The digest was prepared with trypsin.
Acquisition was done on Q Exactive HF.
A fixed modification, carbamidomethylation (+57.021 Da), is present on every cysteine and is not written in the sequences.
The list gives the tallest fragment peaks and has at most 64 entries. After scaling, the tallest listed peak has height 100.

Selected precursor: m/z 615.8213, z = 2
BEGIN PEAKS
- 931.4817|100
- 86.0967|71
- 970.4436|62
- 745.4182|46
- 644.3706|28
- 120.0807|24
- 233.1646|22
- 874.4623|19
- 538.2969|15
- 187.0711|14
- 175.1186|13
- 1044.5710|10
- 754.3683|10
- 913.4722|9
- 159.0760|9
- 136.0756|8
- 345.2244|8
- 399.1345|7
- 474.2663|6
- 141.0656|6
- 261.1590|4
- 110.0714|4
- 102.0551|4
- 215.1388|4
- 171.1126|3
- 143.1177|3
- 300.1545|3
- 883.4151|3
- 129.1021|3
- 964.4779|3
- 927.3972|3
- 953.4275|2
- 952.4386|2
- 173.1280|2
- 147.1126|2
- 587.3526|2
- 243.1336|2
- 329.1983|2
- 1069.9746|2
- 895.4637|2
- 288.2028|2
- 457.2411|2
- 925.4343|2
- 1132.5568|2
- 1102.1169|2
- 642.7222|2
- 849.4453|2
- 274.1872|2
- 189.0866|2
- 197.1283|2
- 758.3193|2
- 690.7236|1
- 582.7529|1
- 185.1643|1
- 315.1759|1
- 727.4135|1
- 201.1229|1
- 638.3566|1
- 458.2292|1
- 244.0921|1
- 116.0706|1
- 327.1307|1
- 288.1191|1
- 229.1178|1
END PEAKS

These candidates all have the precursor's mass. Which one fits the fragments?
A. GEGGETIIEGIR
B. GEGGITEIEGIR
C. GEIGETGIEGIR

C fits best. The counts of b and y ions that match are 8 for A, 8 for B and 12 for C.

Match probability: 99%
Matched peaks: y(1)+ (175.1186), y(2)+ (288.2028), y(3)+ (345.2244), y(4)+ (474.2663), y(5)+ (587.3526), y(6)+ (644.3706), y(7)+ (745.4182), y(8)+ (874.4623), y(9)+ (931.4817), y(10)+ (1044.5710), b(2)+ (187.0711), b(3)+ (300.1545), y(4)-NH3+ (457.2411), y(7)-H2O+ (727.4135), y(9)-H2O+ (913.4722), a(2)+ (159.0760), internal IG-CO (143.1177), internal IG (171.1126), internal EI-CO (215.1388), internal EI (243.1336), internal GET (288.1191), Imm-L/I (86.0967), Imm-E (102.0551)